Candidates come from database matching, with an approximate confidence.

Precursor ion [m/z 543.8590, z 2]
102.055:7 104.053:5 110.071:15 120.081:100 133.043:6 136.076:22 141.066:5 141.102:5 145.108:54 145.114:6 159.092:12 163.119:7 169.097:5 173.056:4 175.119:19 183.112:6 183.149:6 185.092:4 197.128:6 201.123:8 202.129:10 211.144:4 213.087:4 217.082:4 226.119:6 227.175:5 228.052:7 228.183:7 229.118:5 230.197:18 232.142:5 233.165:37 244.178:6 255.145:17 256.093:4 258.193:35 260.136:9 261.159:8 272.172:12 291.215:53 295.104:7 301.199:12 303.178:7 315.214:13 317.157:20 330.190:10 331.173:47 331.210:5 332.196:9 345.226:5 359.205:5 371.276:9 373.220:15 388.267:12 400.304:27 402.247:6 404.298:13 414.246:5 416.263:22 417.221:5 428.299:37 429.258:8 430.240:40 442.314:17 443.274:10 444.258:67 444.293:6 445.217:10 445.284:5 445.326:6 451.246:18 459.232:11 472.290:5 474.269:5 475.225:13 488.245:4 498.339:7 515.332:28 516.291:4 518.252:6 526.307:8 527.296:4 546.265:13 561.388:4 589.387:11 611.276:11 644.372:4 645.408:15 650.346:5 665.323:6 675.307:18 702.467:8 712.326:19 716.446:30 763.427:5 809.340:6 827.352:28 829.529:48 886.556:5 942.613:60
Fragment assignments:
mz,ion
120.081,Imm-F
145.108,whole tag
175.119,y1
230.197,a1
255.145,y2-NH3
258.193,b1
272.172,y2
332.196,internal-LAF
371.276,b2
442.314,b3
445.284,internal-LAFL
498.339,y4
561.388,a4
589.387,b4
645.408,y5
702.467,b5
716.446,y6
829.529,y7
Peptide: [iTRAQ4plex]-LLAFLLPR (prob. 99%)
Molecular formula: C51[13C]3H91N12[15N]O10; Theoretical neutral mass: 1085.7083 Da; Precursor error: -4.4 ppm; Explained intensity: 29%; Cleavages seen: 7 of 7; Protein match: Maestro heat-like repeat-containing protein family member 1 (Mroh1, E0CZ22); Residues: 350-357; Taxon: Mus musculus

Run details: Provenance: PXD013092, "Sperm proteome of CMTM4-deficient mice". Source organism: Mus musculus. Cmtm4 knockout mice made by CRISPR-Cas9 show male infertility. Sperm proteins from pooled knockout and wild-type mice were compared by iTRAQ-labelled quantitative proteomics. Sample details: material: sperm; itraq mix: Cmtm4 knockout and wild type. The digestion used trypsin. Tandem mass spectra were obtained on Q Exactive.